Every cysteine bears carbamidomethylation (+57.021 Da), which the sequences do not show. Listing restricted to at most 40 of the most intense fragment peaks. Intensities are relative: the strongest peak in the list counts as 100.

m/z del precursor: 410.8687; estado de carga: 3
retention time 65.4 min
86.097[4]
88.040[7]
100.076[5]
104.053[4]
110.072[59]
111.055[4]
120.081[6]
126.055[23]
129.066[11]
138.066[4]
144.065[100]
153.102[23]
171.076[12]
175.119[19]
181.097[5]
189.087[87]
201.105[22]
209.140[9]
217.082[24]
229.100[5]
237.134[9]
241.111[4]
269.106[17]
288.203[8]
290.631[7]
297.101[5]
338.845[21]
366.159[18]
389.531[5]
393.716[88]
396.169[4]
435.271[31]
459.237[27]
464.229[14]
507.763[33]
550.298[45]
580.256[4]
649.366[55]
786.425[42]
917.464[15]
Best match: DTPMHVDFLR (99%)
Modifications: none | Chemical formula: C54H83N15O16S | Calculated mass: 1229.5863 Da | Bonds covered: 8 of 9 | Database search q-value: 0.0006 | Protein match: Large ribosomal subunit protein bL25 (rplY, A0ABX6EKS2) | Observed mass: 1229.584 Da
Annotated peaks: 86.097 = imm L/I | 88.040 = a_1 | 104.053 = imm M | 110.072 = imm H | 120.081 = imm F | 175.119 = y_1 | 189.087 = a_2 | 201.105 = internal PM-CO | 209.140 = internal HV-CO | 217.082 = b_2 | 229.100 = internal PM | 237.134 = internal HV | 241.111 = internal MH-CO | 269.106 = internal MH | 288.203 = y_2 | 338.845 = y_8^3+ | 366.159 = internal PMH | 393.716 = y_6^2+ | 435.271 = y_3 | 459.237 = y_7^2+ | 507.763 = y_8^2+ | 550.298 = y_4 | 580.256 = internal PMHVD | 649.366 = y_5 | 786.425 = y_6 | 917.464 = y_7

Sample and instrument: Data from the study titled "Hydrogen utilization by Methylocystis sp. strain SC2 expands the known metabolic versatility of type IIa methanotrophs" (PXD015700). Biological source: Methylocystis hydrogenophila. Experimental condition: strain: SC2; material: cells. Proteolysis was carried out with trypsin. These spectra were measured on Q Exactive.